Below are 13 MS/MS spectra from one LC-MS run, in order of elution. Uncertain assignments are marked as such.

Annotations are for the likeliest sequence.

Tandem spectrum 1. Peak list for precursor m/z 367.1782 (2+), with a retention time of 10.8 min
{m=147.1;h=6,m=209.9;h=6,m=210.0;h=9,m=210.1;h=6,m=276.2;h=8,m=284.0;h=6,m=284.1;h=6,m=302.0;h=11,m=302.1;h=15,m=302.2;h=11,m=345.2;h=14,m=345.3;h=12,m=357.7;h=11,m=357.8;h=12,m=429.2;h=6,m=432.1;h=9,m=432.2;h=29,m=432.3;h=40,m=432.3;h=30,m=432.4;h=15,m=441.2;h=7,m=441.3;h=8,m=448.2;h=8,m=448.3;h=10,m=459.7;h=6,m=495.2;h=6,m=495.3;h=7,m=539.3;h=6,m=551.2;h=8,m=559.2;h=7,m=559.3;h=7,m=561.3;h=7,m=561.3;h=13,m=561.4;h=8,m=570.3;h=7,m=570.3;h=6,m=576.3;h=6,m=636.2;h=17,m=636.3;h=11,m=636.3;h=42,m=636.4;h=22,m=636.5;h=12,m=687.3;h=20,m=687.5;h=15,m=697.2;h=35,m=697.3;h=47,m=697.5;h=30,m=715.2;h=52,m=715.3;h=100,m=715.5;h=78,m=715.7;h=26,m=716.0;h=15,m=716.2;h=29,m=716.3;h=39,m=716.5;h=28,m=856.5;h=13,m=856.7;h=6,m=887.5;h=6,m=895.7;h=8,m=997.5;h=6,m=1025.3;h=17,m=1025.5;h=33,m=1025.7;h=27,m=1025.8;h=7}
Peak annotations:
y(3) +GIR 345.2
y(4) +S 432.3
y(5) +E 561.3
b(3) +DGE 302.1
b(6) +SGI 559.2
b(3)-H2O 284.1
Peptide call: DGESGIR, probability 75%

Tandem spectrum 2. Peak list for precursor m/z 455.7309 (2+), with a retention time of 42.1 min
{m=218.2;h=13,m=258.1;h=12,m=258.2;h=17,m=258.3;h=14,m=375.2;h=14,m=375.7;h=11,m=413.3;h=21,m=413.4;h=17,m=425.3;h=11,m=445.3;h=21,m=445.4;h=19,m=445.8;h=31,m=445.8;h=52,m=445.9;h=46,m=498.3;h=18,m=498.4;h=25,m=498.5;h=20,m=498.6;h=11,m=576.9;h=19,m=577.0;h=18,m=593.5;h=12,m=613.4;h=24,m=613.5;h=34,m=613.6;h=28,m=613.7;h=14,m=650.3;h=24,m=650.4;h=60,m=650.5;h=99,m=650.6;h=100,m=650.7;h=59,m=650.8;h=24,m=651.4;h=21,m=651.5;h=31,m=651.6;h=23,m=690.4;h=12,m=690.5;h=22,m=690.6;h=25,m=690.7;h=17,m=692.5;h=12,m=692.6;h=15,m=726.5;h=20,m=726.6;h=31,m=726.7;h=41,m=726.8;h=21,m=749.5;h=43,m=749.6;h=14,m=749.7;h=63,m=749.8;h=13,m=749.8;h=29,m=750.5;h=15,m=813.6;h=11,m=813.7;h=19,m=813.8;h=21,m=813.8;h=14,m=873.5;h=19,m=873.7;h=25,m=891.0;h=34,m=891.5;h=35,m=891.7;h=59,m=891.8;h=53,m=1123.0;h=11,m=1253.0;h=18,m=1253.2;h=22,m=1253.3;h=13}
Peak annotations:
y(3) +WHR 498.4
y(4) +D 613.5
y(5) +I 726.7
y(6) +S 813.7
b(4) 413.3
Peptide call: PSIDWHR, probability 55%

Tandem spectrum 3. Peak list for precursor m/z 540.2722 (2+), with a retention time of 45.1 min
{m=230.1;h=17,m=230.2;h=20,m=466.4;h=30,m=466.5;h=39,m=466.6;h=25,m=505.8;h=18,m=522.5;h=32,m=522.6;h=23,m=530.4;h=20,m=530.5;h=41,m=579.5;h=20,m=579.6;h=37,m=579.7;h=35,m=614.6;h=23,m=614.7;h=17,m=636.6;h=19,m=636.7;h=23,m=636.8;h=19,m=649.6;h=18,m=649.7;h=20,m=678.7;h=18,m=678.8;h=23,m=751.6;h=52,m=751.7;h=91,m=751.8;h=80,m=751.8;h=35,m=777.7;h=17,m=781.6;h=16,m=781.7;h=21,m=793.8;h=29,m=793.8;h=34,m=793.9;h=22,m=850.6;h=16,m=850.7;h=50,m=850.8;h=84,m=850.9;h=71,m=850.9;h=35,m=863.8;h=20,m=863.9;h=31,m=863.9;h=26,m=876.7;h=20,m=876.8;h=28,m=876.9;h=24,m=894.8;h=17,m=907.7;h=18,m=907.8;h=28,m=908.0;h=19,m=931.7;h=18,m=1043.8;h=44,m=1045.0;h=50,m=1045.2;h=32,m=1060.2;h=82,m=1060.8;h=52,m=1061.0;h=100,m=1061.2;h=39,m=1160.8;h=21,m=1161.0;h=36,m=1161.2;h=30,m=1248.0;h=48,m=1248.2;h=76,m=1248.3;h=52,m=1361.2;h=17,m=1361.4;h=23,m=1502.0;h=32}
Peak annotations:
y(4) 466.5
y(5) +I 579.6
y(6) +V 678.8
y(7) +D 793.8
y(8) +N 907.8
b(5) 614.6
b(6) +Y 777.7
b(7) +V 876.8
Peptide call: (cam)-DNDVIYVGK, probability 20%; alternatively DND(cam)VIYVGK, probability 15%

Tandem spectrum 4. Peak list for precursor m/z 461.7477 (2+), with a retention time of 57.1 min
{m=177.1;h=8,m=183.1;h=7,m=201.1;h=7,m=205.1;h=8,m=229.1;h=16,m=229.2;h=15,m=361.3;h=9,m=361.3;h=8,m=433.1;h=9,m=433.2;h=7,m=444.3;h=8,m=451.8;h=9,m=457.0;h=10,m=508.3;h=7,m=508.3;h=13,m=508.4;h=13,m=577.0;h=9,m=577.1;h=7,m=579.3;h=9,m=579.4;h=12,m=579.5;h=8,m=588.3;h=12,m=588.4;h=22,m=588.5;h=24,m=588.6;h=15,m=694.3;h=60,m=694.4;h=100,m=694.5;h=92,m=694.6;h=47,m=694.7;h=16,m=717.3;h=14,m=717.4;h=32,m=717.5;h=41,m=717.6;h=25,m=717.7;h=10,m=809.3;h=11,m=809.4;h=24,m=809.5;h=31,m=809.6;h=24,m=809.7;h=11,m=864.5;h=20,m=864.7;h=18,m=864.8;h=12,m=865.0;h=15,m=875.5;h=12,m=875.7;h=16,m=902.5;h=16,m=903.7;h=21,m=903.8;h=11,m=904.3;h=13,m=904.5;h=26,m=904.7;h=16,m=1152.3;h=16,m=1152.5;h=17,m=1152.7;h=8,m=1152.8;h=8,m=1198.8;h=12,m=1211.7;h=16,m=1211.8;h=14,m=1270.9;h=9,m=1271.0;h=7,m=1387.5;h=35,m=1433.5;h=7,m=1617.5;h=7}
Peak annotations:
y(3) +TIK 361.3
y(4) +F 508.3
y(5) +A 579.4
y(6) +D 694.4
y(7) +D 809.5
b(2) +LD 229.1
a(2) 201.1
Peptide call: LDDAFTIK, probability 90%

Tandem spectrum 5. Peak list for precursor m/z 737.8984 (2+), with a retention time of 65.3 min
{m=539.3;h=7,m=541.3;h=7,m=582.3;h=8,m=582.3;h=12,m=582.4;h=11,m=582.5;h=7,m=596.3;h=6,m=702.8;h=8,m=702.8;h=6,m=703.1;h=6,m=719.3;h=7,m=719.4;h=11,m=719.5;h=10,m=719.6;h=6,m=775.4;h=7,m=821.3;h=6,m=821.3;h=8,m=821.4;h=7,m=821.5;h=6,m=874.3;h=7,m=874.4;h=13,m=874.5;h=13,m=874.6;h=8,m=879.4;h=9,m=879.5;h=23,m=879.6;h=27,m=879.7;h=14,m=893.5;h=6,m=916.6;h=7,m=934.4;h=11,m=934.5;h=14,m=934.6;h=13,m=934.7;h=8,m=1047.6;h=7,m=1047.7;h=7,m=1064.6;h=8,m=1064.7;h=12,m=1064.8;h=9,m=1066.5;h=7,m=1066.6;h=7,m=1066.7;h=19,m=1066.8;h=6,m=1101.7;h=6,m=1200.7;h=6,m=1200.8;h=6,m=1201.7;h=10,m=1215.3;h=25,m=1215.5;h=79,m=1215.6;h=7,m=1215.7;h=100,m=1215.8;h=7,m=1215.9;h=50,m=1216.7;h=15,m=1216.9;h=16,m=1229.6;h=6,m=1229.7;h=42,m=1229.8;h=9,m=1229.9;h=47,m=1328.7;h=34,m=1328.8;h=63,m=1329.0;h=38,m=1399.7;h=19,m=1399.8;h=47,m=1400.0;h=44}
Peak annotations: no ion series assigned
Peptide call: unidentified

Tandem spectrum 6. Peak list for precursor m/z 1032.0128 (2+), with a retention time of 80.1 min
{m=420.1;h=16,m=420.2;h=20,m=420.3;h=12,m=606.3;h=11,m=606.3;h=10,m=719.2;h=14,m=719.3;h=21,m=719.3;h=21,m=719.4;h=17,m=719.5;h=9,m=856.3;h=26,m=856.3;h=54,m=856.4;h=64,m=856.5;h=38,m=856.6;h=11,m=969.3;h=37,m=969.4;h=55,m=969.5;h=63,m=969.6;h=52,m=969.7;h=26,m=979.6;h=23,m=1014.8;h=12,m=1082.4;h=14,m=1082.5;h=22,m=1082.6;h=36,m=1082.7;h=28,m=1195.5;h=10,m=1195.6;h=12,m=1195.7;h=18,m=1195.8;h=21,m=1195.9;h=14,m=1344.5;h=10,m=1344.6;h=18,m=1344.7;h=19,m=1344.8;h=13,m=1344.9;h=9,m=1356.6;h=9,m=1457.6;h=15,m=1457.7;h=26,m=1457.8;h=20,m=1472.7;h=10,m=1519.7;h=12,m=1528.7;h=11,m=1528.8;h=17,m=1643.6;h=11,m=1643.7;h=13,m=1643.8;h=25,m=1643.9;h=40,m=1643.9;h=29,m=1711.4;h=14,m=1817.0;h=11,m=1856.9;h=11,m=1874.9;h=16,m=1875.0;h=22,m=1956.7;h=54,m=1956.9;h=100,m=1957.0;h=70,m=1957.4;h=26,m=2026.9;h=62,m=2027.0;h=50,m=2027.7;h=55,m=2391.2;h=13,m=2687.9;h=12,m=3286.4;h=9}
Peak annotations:
y(6) 606.3
y(7) +L 719.3
y(8) +H 856.4
y(9) +L 969.5
y(10) +I 1082.6
y(11) +L 1195.8
y(13) +NY 1472.7
y(15) +GN 1643.9
y(18) +GSS 1875.0
b(13) 1344.7
b(14) +L 1457.7
b(15) +A 1528.8
y(18)-H2O 1856.9
y(19)-H2O(2+) 979.6
b(5) or y(4) 420.1
Peptide call: STGSSGNNYLILHLADSTGR, probability 99%

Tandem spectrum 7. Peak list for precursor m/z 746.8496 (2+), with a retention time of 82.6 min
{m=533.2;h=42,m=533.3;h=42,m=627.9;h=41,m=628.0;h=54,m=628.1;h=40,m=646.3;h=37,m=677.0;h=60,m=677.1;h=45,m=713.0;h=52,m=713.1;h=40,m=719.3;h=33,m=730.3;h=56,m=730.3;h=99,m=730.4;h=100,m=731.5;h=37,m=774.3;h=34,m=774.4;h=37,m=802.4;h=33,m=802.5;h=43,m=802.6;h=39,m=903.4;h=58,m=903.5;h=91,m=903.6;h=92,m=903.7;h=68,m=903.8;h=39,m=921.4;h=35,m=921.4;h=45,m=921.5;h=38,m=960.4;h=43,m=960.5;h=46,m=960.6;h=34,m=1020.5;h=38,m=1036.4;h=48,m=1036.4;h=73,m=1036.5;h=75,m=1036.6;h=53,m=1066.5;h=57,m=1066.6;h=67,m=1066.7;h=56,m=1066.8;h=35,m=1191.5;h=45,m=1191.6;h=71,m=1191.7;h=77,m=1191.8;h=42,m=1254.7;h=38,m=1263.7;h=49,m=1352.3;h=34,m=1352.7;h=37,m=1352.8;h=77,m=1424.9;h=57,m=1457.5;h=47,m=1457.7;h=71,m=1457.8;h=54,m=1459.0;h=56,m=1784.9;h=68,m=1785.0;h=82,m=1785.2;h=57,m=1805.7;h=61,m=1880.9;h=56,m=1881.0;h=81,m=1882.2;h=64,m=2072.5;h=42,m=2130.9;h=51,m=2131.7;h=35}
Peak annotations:
y(4) 533.3
y(5) +I 646.3
y(6) +Q 774.4
y(7) +F 921.4
y(8) +D 1036.5
b(6) 719.3
b(8) +QI 960.5
Peptide call: DDLLDFQIDQN(deam)R, probability 50%; alternatively DDLLDFQIDQ(deam)NR, probability 40%

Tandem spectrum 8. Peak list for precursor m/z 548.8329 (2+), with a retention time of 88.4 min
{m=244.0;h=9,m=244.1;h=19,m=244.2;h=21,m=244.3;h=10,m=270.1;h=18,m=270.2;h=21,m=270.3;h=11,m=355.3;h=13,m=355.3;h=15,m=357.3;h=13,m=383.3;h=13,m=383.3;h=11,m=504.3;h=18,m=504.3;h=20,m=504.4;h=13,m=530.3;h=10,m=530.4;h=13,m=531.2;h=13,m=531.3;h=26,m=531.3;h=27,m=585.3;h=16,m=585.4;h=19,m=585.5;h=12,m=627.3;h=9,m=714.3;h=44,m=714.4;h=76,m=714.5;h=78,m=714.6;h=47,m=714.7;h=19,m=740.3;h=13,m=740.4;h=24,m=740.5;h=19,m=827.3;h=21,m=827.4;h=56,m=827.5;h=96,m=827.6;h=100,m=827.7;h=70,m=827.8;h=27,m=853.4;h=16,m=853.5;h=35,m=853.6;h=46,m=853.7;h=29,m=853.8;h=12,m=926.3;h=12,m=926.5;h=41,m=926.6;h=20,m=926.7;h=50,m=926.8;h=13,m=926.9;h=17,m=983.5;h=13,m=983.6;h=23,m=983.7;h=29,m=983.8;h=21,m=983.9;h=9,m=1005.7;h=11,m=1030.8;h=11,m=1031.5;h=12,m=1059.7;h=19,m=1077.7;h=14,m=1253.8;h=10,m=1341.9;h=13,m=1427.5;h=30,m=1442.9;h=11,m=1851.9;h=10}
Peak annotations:
y(2) +PK 244.2
y(3) +L 357.3
y(5) +N(deam)L 585.4
y(6) +E 714.5
y(7) +I 827.6
y(8) +V 926.7
y(9) +G 983.7
b(3) +IGV 270.2
b(4) +I 383.3
b(6) +EN(deam) 627.3
b(7) +L 740.4
b(8) +L 853.6
a(4) 355.3
Peptide call: IGVIEN(deam)LLPK, probability 99%

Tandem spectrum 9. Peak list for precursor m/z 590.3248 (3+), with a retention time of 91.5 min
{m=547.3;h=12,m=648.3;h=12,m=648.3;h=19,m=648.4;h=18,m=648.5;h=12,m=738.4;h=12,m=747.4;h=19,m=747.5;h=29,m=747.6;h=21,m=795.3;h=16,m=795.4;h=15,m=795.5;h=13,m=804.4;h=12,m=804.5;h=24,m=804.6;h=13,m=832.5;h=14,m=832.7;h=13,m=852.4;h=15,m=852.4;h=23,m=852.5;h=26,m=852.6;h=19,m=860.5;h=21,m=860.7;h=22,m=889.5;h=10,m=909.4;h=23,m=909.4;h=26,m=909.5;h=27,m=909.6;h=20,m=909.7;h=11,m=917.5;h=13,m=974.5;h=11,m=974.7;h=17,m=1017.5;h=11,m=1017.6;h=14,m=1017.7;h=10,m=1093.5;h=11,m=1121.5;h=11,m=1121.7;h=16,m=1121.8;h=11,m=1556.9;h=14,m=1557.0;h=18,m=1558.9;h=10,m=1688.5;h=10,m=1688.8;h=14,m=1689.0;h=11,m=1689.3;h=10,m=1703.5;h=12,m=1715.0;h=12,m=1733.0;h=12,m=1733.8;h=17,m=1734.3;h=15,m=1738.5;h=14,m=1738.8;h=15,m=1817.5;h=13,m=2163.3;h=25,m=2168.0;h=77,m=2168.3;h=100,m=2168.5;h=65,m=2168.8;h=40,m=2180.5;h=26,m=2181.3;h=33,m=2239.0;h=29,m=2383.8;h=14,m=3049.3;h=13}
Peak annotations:
y(4) 547.3
y(5) +T 648.3
y(6) +F 795.3
y(7) +N 909.5
y(13) 1557.0
b(8) 860.7
b(9) +N 974.7
b(10) +F 1121.7
b(13)-H2O(2+) 738.4
b(7) or b(13)(2+) 747.4
Peptide call: VIGHLNILNFTD(cam)VEK, probability 20%; alternatively VIGHLNILNFTDVE(cam)K, probability 20%

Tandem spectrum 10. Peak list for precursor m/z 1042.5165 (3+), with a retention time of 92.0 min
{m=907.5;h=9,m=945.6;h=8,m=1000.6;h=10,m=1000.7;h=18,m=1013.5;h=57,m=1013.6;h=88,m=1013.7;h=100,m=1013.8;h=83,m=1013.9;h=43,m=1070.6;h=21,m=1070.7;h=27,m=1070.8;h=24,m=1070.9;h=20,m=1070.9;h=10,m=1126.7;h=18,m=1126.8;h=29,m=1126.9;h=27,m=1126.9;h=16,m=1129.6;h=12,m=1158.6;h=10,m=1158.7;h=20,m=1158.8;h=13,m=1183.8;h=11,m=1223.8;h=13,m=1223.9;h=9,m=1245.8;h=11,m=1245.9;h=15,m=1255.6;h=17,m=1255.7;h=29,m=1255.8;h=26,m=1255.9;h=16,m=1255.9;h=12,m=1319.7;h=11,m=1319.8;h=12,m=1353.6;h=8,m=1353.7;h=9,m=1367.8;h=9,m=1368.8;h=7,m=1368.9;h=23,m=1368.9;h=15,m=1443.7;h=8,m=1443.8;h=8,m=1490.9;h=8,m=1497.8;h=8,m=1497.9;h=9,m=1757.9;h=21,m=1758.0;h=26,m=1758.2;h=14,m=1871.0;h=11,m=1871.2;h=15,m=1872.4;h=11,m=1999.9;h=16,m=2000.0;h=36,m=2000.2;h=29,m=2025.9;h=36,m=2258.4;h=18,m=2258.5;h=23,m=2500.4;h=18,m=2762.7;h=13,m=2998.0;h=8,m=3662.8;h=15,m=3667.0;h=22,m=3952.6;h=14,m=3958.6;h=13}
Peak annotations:
y(9) 1013.7
y(10) +I 1126.8
y(11) +E 1255.7
y(12) +I 1368.9
y(13) +E 1497.9
y(19) 2258.4
y(19)(2+) 1129.6
y(23)(2+) 1353.6
y(24)(3+) +E 945.6
b(10) 1223.8
b(14) 1758.0
b(15) +I 1871.2
b(16) +E 2000.0
b(16)(2+) 1000.7
b(11)-H2O 1319.8
b(15)+i 1872.4
Peptide call: (cam)-AYEFDGKPEENYKEIEIPTNLLEQAK, probability 30%

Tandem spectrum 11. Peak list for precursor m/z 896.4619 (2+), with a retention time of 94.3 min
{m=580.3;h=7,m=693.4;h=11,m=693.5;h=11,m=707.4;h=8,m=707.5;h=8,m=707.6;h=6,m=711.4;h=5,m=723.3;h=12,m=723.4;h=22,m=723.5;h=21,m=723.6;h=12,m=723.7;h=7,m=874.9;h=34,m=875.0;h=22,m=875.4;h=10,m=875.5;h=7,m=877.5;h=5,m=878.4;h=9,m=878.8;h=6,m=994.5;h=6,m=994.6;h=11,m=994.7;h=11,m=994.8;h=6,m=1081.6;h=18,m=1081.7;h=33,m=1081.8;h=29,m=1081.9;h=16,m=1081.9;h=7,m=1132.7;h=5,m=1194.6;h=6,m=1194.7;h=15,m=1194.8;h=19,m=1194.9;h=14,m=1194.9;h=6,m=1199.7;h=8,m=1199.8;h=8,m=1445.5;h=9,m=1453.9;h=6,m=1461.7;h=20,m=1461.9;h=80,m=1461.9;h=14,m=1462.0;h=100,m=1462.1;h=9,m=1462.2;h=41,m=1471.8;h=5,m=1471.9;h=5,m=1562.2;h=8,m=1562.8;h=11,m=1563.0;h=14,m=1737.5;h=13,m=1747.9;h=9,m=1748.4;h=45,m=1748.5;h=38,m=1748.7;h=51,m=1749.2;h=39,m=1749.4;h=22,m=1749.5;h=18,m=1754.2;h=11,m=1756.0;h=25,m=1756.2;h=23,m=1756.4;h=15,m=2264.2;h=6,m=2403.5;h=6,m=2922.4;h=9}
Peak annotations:
y(6) 707.5
y(9) +SSI 994.7
y(10) +S 1081.7
y(11) +L 1194.8
y(14) +PGL 1462.0
y(15) +T 1563.0
b(7) 711.4
b(14) 1471.8
b(6)-H2O 580.3
b(7)-H2O 693.4
b(14)-H2O 1453.9
Peptide call: N(deam)NTPGLLSSSIC(cam)LISSK, probability 50%; alternatively NN(deam)TPGLLSSSIC(cam)LISSK, probability 40%

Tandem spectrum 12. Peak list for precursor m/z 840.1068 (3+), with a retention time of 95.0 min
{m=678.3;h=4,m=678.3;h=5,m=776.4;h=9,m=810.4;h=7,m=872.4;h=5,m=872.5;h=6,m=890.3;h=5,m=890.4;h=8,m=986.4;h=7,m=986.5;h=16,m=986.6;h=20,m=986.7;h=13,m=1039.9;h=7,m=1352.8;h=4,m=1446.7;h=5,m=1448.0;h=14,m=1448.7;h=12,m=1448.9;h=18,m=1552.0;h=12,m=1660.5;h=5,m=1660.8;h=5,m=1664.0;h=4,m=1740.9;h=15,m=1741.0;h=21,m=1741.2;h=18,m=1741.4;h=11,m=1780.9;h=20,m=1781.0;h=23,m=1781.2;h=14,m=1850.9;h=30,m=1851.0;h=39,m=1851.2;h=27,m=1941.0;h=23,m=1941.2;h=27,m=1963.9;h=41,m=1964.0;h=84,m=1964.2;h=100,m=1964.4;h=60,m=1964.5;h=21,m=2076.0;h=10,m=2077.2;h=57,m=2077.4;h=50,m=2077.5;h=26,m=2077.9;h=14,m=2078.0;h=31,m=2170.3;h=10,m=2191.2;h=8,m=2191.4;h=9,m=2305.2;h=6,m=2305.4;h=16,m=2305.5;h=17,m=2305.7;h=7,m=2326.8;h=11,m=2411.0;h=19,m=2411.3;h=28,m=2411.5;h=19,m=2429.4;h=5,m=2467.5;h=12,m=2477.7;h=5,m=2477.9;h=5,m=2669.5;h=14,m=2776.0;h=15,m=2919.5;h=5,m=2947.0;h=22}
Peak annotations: no ion series assigned
Peptide call: unidentified

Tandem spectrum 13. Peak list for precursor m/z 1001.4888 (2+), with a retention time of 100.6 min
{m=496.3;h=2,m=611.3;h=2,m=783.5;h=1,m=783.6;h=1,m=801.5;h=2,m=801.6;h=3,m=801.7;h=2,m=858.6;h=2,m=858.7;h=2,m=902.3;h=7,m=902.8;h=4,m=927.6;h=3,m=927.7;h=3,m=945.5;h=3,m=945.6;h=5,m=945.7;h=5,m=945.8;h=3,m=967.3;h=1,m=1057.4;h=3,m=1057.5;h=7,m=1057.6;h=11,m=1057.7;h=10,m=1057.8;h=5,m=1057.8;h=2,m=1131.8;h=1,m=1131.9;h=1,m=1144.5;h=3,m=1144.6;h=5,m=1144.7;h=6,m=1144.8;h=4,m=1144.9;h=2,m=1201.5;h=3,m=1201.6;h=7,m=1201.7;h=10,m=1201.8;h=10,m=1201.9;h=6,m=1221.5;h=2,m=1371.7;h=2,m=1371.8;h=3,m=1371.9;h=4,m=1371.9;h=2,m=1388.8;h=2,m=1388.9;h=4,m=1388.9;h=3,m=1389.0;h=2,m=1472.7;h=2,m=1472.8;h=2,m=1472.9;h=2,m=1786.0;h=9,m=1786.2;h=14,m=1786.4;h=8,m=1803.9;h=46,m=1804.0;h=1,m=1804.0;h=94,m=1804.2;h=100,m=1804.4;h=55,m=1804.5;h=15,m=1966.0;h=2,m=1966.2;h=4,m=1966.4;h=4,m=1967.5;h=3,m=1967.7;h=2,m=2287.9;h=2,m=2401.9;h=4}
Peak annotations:
y(4) 496.3
y(8) 1057.6
y(9) +S 1144.7
y(10) +G 1201.7
y(12) +GL 1371.9
y(13) +T 1472.8
y(16) +PSF 1804.2
y(16)(2+) 902.8
b(8) 801.6
b(9) +G 858.6
b(10) +S 945.7
y(16)-H2O 1786.2
b(8)-H2O 783.6
b(10)-H2O 927.7
Peptide call: VVPSFTGLGSPYWDSFSR, probability 90%

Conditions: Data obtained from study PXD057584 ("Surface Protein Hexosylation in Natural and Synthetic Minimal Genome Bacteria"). Organisms in this study: Mycoplasmoides genitalium G37 and Mycoplasma mycoides subsp. capri str. GM12. Stationary-phase cells grown in SP4 with maltose, PBS-washed, osmotically lysed, membranes pelleted at 36,000 x g; Rapigest, reduction/alkylation, trypsin/Lys-C digest, C18 cleanup; nanoLC C18 on Orbitrap Velos Pro, top-18 CID DDA. Sample details: strain: JCVI-Syn3A; material: membrane-enriched cell fraction; genotype: synthetic minimal genome; medium: SP4 medium with 3 mg/mL maltose; time: stationary phase; extract: trypsin/Lys-C digest, C18 cleanup. Digestion: trypsin. Data acquired on LTQ Orbitrap Velos Pro. Fragment m/z values are accurate only to about 0.5.